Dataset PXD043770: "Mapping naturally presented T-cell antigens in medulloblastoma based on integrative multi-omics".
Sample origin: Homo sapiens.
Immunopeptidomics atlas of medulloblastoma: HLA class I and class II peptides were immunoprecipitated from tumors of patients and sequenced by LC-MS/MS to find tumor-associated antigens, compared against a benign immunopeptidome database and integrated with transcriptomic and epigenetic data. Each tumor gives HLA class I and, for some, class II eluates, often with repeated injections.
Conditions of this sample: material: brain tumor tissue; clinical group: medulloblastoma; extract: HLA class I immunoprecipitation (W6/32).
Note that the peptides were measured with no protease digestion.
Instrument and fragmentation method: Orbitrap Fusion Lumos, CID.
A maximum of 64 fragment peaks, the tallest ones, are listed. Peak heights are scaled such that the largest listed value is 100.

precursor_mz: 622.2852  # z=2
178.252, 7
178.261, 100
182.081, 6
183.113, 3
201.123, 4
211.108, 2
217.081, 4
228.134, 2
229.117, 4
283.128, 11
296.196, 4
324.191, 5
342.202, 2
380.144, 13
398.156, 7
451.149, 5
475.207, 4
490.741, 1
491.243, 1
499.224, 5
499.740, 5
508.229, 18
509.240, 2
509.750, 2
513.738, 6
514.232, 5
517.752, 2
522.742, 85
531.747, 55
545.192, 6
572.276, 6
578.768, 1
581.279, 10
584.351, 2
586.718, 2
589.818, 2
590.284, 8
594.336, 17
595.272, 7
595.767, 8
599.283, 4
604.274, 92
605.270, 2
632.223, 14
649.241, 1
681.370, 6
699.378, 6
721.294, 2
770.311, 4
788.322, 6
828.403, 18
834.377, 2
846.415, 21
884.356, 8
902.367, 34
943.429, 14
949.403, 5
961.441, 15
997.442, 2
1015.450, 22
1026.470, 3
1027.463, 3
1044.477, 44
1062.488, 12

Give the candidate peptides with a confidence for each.
EVINRSM[+15.9949]DTY
Probability correct: 0.99
Next best: none found

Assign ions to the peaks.
182.081 y1, 201.123 a2, 211.108 b2-H2O, 217.081 DT internal, 228.134 IN internal, 229.117 b2, 283.128 y2, 324.191 b3-H2O, 342.202 b3, 380.144 y3-H2O, 398.156 y3, 451.149 SM[+15.9949]DT internal, 499.224 y8-H2O^2, 508.229 y8^2, 522.742 b9-H2O^2, 531.747 b9^2, 545.192 y4, 590.284 parent-CH4SO^2, 594.336 b5-H2O, 632.223 y5, 681.370 b6-H2O, 699.378 b6, 770.311 y6-H2O, 788.322 y6, 828.403 b7-H2O, 846.415 b7, 884.356 y7-H2O, 902.367 y7, 943.429 b8-H2O, 961.441 b8, 997.442 y8-H2O, 1015.450 y8, 1044.477 b9-H2O, 1062.488 b9

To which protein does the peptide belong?
Guided entry of tail-anchored proteins factor CAMLG (CAMLG, P49069), residues 255 to 264.

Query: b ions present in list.
b2, b3, b6, b7, b8 and b9.

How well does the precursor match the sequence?
The calculated value is m/z 622.2848, and the resulting error is +0.6 ppm.

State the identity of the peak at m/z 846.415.
The annotation at m/z 846.415 is b7, which stands for the first 7 residues (EVINRSM), charge 1+.